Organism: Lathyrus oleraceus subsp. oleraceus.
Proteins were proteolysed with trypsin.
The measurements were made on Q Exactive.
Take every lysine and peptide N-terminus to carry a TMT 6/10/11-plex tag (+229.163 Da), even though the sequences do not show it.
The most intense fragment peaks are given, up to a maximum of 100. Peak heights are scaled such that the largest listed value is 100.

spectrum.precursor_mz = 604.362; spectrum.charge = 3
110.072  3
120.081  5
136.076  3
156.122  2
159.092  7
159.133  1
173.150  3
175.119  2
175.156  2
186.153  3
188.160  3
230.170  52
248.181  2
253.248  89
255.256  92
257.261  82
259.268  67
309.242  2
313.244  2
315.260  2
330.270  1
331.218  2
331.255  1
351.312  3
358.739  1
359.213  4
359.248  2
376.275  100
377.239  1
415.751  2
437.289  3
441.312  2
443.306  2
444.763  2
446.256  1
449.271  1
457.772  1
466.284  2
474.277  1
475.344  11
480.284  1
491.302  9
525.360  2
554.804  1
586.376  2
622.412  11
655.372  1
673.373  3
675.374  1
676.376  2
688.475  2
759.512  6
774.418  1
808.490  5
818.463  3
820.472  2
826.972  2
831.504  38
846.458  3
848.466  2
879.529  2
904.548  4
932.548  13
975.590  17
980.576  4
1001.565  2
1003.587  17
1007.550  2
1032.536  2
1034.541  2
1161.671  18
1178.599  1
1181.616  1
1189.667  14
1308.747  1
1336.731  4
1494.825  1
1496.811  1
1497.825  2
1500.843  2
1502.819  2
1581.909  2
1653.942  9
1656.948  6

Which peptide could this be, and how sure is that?
EKDTAWFVK
Confidence: near certain, 99%
Could also be: none

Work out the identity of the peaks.
ion	m/z
imm(F)	120.081
imm(W)	159.092
whole tag	230.170
a1	331.218
b2++	358.739
b1	359.213
y1-NH3	359.248
y1	376.275
b4-H2O++	457.772
y2	475.344
y3	622.412
a2	688.475
y4	808.490
b3	831.504
y5	879.529
a4	904.548
b4	932.548
a5	975.590
y6	980.576
b5	1003.587
a6	1161.671
b6	1189.667
b7	1336.731

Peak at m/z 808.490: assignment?
m/z 808.490 is assigned as y4, that is, the last 4 residues (WFVK), charge 1+.